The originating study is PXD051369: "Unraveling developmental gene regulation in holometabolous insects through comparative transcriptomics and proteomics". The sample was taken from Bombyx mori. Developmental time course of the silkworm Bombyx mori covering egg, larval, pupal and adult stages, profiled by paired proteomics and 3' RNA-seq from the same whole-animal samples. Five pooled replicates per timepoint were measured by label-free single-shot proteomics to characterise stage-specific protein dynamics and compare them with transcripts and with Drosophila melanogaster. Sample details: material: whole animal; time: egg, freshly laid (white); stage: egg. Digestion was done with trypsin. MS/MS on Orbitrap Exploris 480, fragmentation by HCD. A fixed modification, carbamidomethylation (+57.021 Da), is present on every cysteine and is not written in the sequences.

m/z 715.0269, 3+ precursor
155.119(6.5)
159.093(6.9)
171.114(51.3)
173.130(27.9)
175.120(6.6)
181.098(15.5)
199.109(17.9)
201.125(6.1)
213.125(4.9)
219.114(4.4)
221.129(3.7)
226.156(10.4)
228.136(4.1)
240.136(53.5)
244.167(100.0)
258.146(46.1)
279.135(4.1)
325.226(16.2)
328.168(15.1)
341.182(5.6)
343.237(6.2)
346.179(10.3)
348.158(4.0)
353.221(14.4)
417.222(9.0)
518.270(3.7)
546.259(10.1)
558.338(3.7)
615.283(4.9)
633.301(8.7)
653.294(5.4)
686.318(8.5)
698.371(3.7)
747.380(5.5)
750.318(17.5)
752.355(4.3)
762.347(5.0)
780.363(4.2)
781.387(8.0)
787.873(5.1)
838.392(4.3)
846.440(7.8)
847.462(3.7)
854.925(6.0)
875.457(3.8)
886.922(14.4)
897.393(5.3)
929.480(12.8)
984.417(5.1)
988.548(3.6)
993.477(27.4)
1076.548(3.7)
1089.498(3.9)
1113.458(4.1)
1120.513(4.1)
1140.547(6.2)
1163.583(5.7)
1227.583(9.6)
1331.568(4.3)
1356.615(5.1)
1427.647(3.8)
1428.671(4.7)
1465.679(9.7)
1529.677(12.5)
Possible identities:
- GLSIPTFAESFPDKFM[+15.9949]DPK (prob. 90%)
Modifications: oxidation on M16; Elemental formula: C99H147N21O30S; Calculated mass: 2142.0343 Da; Mass error: +11.4 ppm; Intensity explained: 73%; Neutral mass: 2142.059 Da
Peak identities: y(2) = 244.167 | b(3)-H2O = 240.136 | b(2) = 171.114 | b(3) = 258.146 | int(LS-CO) = 173.130 | y(8) = 993.477 | int(PT) = 199.109 | int(PDKFM[+15.9949]D) = 750.318 | int(PT-H2O) = 181.098 | int(PTF-H2O) = 328.168 | b(4)-H2O = 353.221 | y(15)^2+ = 886.922 | y(8)-CH4SO = 929.480 | y(2)-H2O = 226.156 | int(PTF) = 346.179 | int(PTFAE) = 546.259 | y(10) = 1227.583 | y(6) = 781.387 | y(9) = 1140.547 | int(LS) = 201.125 | y(15)-CH4SO^2+ = 854.925 | y(10)-CH4SO = 1163.583 | y(3)-H2O = 341.182 | y(5) = 653.294 | y(13)^2+ = 787.873 | y(11) = 1356.615 | int(FA) = 219.114 | y(14)^2+ = 838.392 | int(FAE) = 348.158 | y(12) = 1427.647 | y(9)-CH4SO = 1076.548